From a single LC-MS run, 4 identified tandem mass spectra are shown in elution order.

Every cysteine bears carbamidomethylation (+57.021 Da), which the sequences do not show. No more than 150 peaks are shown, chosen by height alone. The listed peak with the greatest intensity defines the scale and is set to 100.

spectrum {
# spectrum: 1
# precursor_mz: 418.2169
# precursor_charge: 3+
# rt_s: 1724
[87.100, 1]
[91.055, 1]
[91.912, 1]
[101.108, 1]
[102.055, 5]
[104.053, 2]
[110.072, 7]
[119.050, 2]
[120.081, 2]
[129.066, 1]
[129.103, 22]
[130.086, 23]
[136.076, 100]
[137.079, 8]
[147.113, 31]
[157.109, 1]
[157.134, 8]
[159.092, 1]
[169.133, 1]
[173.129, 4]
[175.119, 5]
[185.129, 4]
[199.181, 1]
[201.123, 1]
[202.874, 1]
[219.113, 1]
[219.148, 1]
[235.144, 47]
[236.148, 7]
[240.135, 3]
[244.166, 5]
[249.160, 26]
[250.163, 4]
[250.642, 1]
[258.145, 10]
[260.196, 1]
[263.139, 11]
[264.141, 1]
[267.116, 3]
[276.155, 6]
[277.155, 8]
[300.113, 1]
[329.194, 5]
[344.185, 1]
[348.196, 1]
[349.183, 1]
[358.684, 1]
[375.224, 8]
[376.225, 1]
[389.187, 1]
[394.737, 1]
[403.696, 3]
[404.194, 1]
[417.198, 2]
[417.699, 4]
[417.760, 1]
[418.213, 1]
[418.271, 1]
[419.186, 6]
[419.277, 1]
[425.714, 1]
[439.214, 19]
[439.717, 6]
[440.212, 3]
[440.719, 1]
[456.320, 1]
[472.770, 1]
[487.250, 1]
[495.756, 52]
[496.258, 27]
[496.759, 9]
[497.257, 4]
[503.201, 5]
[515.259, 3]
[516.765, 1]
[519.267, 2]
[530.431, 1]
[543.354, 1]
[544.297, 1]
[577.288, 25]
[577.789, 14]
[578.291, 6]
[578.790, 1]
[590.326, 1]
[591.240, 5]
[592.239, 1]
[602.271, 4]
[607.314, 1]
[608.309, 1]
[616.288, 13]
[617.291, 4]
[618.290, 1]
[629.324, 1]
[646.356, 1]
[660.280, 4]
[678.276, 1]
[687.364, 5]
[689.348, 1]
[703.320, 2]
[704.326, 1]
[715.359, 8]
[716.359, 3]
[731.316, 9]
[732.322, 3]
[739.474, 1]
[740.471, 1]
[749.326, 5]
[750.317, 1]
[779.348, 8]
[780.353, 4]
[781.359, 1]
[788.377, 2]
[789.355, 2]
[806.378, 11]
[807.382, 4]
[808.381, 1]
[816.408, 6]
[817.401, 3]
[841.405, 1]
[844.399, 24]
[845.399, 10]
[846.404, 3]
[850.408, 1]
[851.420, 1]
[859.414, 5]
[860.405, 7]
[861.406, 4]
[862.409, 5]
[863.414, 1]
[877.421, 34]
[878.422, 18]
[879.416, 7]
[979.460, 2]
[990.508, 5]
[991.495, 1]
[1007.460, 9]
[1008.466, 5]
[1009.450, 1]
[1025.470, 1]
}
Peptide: VYLACRDVEK, 99%
Explained intensity: 69%
Cleavages seen: 8 of 9
Protein: Retinol dehydrogenase 11 (RDH11, Q8TC12)
Residues: 68-77
Order not fixed by the main ion series: R6-D7
Assigned peaks: 101.108 -> immonium K, 102.055 -> immonium E, 129.103 -> y1-H2O, 130.086 -> y1-NH3, 136.076 -> immonium Y, 137.079 -> immonium Y isotope, 147.113 -> y1, 157.134 -> internal LA-CO, 185.129 -> internal LA, 235.144 -> a2, 236.148 -> a2 isotope, 249.160 -> internal YL-CO, 250.163 -> internal YL-CO isotope, 258.145 -> y2-H2O, 263.139 -> b2, 264.141 -> b2 isotope, 276.155 -> y2, 277.155 -> internal YL, 375.224 -> y3, 376.225 -> y3 isotope, 403.696 -> y6^2, 404.194 -> y6^2 isotope, 439.214 -> y7^2, 439.717 -> y7^2 isotope, 495.756 -> y8^2, 496.258 -> y8^2 isotope, 496.759 -> y8^2 2nd isotope, 497.257 -> y8^2 3rd isotope, 503.201 -> internal ACRD, 577.288 -> y9^2, 577.789 -> y9^2 isotope, 578.291 -> y9^2 2nd isotope, 578.790 -> y9^2 3rd isotope, 629.324 -> y5-NH3, 646.356 -> y5, 788.377 -> y6-H2O, 789.355 -> y6-NH3, 806.378 -> y6, 807.382 -> y6 isotope, 808.381 -> y6 2nd isotope, 859.414 -> y7-H2O, 860.405 -> b7-H2O, 861.406 -> b7-H2O isotope, 877.421 -> y7, 878.422 -> y7 isotope, 990.508 -> y8

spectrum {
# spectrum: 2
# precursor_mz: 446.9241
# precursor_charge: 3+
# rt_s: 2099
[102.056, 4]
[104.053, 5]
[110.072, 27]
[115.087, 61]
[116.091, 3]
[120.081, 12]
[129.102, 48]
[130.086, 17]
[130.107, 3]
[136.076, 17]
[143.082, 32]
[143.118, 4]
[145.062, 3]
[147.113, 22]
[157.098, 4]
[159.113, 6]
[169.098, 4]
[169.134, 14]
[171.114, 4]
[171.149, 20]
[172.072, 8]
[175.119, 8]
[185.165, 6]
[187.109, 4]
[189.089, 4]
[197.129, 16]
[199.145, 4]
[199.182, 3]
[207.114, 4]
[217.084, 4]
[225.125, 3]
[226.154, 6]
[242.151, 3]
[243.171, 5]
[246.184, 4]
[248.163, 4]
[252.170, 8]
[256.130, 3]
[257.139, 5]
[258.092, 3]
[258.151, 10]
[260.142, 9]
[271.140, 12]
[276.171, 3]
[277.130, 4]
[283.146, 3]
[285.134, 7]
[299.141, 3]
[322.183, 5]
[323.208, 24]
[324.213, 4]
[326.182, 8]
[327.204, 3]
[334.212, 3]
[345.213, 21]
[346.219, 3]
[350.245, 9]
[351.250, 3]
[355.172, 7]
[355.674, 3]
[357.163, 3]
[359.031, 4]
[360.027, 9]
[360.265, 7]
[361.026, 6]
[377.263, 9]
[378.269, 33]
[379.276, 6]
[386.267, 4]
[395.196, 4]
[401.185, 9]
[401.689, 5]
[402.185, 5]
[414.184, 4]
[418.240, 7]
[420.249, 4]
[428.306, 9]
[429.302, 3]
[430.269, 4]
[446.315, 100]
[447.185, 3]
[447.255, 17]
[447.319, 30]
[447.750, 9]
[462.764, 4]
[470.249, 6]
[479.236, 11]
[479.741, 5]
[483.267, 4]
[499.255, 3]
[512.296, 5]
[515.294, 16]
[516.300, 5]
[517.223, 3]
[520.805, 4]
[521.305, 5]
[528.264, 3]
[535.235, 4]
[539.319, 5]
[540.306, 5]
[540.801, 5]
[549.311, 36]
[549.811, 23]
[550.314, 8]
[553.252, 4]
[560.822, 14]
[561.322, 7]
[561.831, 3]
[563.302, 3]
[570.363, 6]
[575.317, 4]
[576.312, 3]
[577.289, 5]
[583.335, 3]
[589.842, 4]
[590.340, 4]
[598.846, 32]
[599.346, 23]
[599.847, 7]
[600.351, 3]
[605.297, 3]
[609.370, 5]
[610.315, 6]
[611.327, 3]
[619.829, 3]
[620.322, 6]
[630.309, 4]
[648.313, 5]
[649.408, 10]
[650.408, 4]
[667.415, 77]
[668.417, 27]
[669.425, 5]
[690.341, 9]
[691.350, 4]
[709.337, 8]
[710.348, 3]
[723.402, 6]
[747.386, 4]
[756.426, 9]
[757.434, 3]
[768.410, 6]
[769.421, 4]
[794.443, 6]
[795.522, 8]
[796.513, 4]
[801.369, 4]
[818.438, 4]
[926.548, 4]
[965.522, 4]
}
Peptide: [+43.0058]-VVGNMKPPKPTK, 99%
Explained intensity: 40%
Cleavages seen: 9 of 11
Protein: Transcriptional repressor CTCF (CTCF, P49711)
Residues: 245-256
Order not fixed by the main ion series: M5-K6, P8-K9
Assigned peaks: 104.053 -> immonium M, 115.087 -> a1, 116.091 -> a1 isotope, 129.102 -> y1-H2O, 130.086 -> y1-NH3, 130.107 -> y1-H2O isotope, 143.082 -> b1, 147.113 -> y1, 242.151 -> b2, 248.163 -> y2, 271.140 -> internal VGN, 323.208 -> internal KPP, 324.213 -> internal KPP isotope, 327.204 -> y3-H2O, 334.212 -> y6^2, 345.213 -> y3, 346.219 -> y3 isotope, 520.805 -> y9^2, 521.305 -> y9^2 isotope, 540.306 -> y10-H2O^2, 540.801 -> y10-NH3^2, 549.311 -> y10^2, 549.811 -> y10^2 isotope, 550.314 -> y10^2 2nd isotope, 570.363 -> y5, 589.842 -> y11-H2O^2, 590.340 -> y11-H2O^2 isotope, 598.846 -> y11^2, 599.346 -> y11^2 isotope, 599.847 -> y11^2 2nd isotope, 600.351 -> y11^2 3rd isotope, 649.408 -> y6-H2O, 650.408 -> y6-H2O isotope, 667.415 -> y6, 668.417 -> y6 isotope, 669.425 -> y6 2nd isotope, 926.548 -> y8

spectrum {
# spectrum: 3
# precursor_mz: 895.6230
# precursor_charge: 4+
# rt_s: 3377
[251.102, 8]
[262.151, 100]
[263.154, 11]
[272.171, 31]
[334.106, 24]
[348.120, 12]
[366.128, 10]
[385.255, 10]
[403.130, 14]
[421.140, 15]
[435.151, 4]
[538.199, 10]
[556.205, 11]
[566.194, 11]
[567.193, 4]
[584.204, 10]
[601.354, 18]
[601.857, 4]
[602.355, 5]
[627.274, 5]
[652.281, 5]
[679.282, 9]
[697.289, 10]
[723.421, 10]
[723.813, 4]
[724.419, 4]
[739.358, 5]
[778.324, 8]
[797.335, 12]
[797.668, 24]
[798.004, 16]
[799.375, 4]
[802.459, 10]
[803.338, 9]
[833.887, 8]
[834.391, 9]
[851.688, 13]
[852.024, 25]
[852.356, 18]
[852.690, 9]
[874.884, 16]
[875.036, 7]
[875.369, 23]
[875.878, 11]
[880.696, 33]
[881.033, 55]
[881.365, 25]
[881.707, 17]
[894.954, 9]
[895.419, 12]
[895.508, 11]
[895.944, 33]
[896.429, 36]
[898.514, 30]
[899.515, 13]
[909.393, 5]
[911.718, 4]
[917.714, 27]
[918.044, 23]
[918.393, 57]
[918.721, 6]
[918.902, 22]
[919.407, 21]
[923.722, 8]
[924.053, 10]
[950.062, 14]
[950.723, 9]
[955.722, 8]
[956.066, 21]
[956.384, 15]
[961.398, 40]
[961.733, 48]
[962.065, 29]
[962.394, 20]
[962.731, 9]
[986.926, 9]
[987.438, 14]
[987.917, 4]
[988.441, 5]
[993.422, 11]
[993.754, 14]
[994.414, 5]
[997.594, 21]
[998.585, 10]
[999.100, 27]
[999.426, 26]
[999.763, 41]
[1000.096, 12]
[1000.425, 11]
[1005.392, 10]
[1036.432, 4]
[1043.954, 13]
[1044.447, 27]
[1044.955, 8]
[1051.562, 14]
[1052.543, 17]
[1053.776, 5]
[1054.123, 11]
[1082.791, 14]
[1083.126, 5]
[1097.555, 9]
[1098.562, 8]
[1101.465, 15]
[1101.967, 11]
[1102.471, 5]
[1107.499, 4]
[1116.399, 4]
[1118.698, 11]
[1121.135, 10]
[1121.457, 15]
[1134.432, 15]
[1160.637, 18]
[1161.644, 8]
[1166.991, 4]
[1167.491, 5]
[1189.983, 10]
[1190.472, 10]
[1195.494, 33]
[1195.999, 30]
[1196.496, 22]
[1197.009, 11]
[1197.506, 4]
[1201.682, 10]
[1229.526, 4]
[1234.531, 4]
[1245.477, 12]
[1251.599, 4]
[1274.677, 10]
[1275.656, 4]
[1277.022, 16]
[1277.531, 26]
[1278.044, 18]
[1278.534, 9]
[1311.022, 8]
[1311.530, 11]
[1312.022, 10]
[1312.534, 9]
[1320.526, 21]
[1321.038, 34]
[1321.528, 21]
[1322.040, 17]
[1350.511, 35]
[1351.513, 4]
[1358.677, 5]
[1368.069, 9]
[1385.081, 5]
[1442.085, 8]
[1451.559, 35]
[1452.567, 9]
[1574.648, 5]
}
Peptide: SMDSYLNQSYGMDNHSGGGGGSRFGPYESYDSR as its M+1 isotope, 85%
Explained intensity: 52%
Cleavages seen: 15 of 32
Protein: DBIRD complex subunit ZNF326 (ZNF326, Q5BKZ1)
Residues: 48-80
Order not fixed by the main ion series: S1-D3, N7-Q8, G17-E28, S29-D31, S32-R33
Assigned peaks: 262.151 -> y2, 263.154 -> y2 isotope, 334.106 -> b3, 348.120 -> internal DSY-H2O, 366.128 -> internal DSY, 403.130 -> b4-H2O, 421.140 -> b4, 556.205 -> a5, 566.194 -> b5-H2O, 567.193 -> b5-H2O isotope, 584.204 -> b5, 627.274 -> y5, 679.282 -> b6-H2O, 697.289 -> b6, 723.813 -> y12-NH3^2, 778.324 -> y22^3, 797.335 -> y23^3, 797.668 -> y23^3 isotope, 798.004 -> y23^3 2nd isotope, 851.688 -> y24^3, 852.024 -> y24^3 isotope, 852.356 -> y24^3 2nd isotope, 852.690 -> y24^3 3rd isotope, 874.884 -> y17^2, 880.696 -> y25^3, 881.033 -> y25^3 isotope, 881.365 -> y25^3 2nd isotope, 881.707 -> y25^3 3rd isotope, 909.393 -> y18-H2O^2, 918.393 -> y18^2, 918.902 -> y18^2 isotope, 919.407 -> y18^2 2nd isotope, 961.398 -> y27^3, 961.733 -> y27^3 isotope, 962.065 -> y27^3 2nd isotope, 962.394 -> y27^3 3rd isotope, 986.926 -> y19^2, 999.100 -> y28^3, 999.426 -> y28^3 isotope, 999.763 -> y28^3 2nd isotope, 1000.096 -> y28^3 3rd isotope, 1043.954 -> y20^2, 1044.447 -> y20^2 isotope, 1044.955 -> y20^2 2nd isotope, 1101.465 -> y21^2, 1101.967 -> y21^2 isotope, 1102.471 -> y21^2 2nd isotope, 1166.991 -> y22^2, 1167.491 -> y22^2 isotope, 1195.494 -> y23^2, 1195.999 -> y23^2 isotope, 1196.496 -> y23^2 2nd isotope, 1197.009 -> y23^2 3rd isotope, 1277.022 -> y24^2, 1277.531 -> y24^2 isotope, 1320.526 -> y25^2, 1321.038 -> y25^2 isotope

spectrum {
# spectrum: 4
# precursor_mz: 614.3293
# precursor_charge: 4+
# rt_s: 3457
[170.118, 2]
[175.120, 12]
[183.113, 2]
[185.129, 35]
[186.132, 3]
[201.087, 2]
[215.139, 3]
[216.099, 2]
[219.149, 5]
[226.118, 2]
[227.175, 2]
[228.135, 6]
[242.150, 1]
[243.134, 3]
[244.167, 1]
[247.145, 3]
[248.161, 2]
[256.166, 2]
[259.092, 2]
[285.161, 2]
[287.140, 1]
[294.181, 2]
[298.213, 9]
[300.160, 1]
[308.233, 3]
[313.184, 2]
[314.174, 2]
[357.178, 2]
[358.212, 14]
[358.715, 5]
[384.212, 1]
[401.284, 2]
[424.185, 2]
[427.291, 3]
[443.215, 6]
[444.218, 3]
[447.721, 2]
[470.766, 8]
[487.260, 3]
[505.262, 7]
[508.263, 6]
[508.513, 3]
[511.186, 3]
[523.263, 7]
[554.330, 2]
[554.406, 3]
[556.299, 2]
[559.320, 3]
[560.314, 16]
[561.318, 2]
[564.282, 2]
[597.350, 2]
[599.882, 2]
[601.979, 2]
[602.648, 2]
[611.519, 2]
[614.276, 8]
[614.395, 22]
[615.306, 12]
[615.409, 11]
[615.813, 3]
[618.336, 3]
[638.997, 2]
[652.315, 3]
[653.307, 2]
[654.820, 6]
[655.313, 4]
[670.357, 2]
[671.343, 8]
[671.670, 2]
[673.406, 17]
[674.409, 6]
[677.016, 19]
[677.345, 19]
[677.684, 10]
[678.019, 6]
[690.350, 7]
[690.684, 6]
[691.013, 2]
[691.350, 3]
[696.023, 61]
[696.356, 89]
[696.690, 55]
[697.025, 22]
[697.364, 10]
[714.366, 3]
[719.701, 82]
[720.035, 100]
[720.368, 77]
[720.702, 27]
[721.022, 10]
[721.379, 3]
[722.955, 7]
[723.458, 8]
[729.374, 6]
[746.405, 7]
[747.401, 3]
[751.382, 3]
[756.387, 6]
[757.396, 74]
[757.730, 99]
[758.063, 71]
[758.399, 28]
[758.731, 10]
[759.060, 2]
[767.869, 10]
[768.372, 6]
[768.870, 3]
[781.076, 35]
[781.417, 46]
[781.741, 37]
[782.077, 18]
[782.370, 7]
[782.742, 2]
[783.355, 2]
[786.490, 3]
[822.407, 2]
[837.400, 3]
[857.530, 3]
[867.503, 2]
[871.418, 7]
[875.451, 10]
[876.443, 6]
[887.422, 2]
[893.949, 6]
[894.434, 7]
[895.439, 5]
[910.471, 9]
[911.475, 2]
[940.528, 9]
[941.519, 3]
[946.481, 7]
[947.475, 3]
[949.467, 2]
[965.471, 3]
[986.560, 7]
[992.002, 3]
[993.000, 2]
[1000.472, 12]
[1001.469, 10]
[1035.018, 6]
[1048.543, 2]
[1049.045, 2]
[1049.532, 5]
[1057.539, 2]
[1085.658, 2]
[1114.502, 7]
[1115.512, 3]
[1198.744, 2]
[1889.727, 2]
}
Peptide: LALAGPQLRPEMSYPDRLAAER, 99%
Explained intensity: 67%
Cleavages seen: 13 of 21
Protein: Arginine-glutamic acid dipeptide repeats protein (RERE, Q9P2R6)
Residues: 1379-1400
Order not fixed by the main ion series: P6-Q7, P10-E11, M12-D16, A19-E21
Assigned peaks: 175.120 -> y1, 185.129 -> b2, 186.132 -> b2 isotope, 201.087 -> internal AE, 226.118 -> internal PQ, 242.150 -> internal QL, 256.166 -> internal ALA, 298.213 -> b3, 358.212 -> y6^2, 358.715 -> y6^2 isotope, 511.186 -> internal EMSY, 559.320 -> y5, 564.282 -> y14^3, 601.979 -> y15^3, 654.820 -> y11^2, 670.357 -> b18^3, 677.016 -> y17^3, 677.345 -> y17^3 isotope, 677.684 -> y17^3 2nd isotope, 678.019 -> y17^3 3rd isotope, 696.023 -> y18^3, 696.356 -> y18^3 isotope, 696.690 -> y18^3 2nd isotope, 697.025 -> y18^3 3rd isotope, 719.701 -> y19^3, 720.035 -> y19^3 isotope, 720.368 -> y19^3 2nd isotope, 720.702 -> y19^3 3rd isotope, 757.396 -> y20^3, 757.730 -> y20^3 isotope, 758.063 -> y20^3 2nd isotope, 758.399 -> y20^3 3rd isotope, 767.869 -> y13^2, 768.372 -> y13^2 isotope, 768.870 -> y13^2 2nd isotope, 781.076 -> y21^3, 781.417 -> y21^3 isotope, 837.400 -> y14-NH3^2, 893.949 -> y15-NH3^2, 910.471 -> y8-NH3, 911.475 -> y8-NH3 isotope, 1035.018 -> y18-NH3^2

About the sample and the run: Sample: Homo sapiens. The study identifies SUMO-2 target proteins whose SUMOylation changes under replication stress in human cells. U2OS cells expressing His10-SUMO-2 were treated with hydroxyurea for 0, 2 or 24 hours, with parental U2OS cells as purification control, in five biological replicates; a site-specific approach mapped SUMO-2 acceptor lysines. Experimental condition: strain: U2OS; treatment: hydroxyurea; time: 2 h; extract: His10-SUMO-2 conjugate purification (denaturing). The protein sample was treated with trypsin for digestion. Fragmentation was done with HCD.